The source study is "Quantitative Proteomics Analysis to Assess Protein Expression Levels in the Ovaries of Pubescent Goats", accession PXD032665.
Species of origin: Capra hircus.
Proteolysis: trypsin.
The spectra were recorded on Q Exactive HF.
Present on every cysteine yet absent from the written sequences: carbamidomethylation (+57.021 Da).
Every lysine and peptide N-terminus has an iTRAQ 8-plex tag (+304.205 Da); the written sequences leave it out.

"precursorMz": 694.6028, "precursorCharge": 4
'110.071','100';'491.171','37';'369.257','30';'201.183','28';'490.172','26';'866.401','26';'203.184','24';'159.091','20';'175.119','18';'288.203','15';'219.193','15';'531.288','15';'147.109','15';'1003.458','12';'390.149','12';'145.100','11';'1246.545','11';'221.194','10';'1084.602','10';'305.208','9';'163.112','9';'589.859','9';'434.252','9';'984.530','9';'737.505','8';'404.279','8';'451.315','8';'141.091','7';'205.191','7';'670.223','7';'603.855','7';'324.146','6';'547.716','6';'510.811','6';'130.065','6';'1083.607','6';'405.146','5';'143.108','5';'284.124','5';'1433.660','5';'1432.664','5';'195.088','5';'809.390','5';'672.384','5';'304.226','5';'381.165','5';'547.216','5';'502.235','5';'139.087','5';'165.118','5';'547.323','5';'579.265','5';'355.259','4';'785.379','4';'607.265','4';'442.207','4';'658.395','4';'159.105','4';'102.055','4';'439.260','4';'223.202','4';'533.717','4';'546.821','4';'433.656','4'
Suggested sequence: KPEGWHWGWHGYDNELR 0.99
Modified residues: only the fixed ones
Elemental formula: C115[13C]14H179N35[15N]2O32
Precursor error: -3.8 ppm
Explained intensity: 47%
Cleavages seen: 11 of 16
Precursor neutral mass: 2774.382 Da
Peak labels: 102.055 = immonium E, 110.071 = immonium H, 159.091 = immonium W, 175.119 = y1, 195.088 = internal-HG, 284.124 = internal-PEG, 288.203 = y2, 324.146 = internal-WH, 369.257 = b1 2+, 381.165 = internal-GWH, 502.235 = y8 2+, 510.811 = b4 2+, 531.288 = y4, 603.855 = b5 2+, 607.265 = internal-PEGWH, 672.384 = b6 2+, 737.505 = b1, 809.390 = y6, 866.401 = y7, 1003.458 = y8, 1246.545 = y10, 1432.664 = y11, 1433.660 = y11 13C